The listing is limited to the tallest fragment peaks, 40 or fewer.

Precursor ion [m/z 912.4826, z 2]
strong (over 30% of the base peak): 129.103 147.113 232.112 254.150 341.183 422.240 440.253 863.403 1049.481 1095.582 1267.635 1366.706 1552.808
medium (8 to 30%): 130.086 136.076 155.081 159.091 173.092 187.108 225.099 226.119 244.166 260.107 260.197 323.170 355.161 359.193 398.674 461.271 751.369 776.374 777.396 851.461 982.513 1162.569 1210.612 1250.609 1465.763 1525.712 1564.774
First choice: unassigned
Neutral mass: 1822.951 Da

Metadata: In terms of species, the sample is from Dreissena polymorpha. Digestion: trypsin. The instrument used was Q Exactive HF.